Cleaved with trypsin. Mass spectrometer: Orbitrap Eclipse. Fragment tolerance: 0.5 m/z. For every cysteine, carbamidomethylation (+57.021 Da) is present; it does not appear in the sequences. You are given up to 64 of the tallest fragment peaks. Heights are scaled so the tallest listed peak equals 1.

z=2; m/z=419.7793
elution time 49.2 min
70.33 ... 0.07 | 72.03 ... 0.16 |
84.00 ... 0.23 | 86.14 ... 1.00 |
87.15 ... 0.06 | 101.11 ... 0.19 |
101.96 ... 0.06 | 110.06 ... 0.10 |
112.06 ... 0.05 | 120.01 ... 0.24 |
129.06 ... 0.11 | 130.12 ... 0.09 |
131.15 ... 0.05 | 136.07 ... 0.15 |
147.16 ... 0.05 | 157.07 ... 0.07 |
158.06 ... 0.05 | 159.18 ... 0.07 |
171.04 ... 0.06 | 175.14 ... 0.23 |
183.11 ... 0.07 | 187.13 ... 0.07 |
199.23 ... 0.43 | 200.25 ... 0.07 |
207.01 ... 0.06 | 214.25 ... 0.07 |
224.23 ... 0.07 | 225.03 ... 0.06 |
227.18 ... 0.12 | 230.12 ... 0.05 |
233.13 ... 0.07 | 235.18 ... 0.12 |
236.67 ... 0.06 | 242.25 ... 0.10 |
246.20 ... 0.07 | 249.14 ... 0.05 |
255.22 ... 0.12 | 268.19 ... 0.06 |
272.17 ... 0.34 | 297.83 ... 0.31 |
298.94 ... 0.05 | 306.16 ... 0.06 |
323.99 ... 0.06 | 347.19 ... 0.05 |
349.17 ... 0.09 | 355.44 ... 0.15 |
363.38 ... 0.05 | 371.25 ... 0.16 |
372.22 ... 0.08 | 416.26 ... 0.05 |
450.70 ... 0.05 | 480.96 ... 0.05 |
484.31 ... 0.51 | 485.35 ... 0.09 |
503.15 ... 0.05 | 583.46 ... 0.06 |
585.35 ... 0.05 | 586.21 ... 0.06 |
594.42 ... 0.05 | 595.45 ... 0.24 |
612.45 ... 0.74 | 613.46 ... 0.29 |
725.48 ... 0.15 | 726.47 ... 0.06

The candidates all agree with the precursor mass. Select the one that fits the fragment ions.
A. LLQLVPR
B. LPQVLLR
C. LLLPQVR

Option A.

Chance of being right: 99%
Fragment matches: 612.45 = y5; 484.31 = y4; 199.23 = a2; 272.17 = y2; 613.46 = y5 13C; 595.45 = y5-NH3; 175.14 = y1; 371.25 = y3; 72.03 = Imm-V; 725.48 = y6; 255.22 = y2-NH3; 227.18 = b2; 485.35 = y4 13C; 726.47 = y6 13C; 594.42 = y5-H2O